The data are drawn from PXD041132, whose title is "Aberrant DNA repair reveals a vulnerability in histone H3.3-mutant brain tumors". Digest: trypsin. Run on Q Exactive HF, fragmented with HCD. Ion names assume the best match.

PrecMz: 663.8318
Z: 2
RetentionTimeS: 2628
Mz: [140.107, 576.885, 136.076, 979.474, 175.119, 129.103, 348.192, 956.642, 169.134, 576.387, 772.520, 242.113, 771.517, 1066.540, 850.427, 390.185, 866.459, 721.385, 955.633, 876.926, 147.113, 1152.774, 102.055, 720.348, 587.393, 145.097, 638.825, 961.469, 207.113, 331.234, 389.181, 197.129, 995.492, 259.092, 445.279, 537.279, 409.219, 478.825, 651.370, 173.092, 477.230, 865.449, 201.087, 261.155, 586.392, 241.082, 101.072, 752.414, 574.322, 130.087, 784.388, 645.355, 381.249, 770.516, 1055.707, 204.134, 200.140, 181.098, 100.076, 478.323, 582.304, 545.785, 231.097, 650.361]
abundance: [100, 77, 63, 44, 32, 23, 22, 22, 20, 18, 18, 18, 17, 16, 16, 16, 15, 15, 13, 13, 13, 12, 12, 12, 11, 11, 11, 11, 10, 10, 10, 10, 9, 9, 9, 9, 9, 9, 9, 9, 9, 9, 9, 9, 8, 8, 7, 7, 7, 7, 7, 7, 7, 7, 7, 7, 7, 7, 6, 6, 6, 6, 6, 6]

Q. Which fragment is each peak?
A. y1 = 147.113, y2 = 261.155, y3 = 445.279, y4 = 574.322, y5 = 721.385, y6 = 850.427, y7 = 979.474, y8 2+ = 582.304, b2 = 348.192, b3 = 477.230, y1-H2O = 129.103, y1-NH3 = 130.087, y7-H2O = 961.469, imm(E) = 102.055, imm(Y) = 136.076

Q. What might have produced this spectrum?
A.
  YK[+56.0262]EEFEK[+56.0262]NK (prob. 90%)

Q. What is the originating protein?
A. LIM and SH3 domain protein 1 (LASP1, Q14847), residues 86 to 94.

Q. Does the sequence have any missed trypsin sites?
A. None.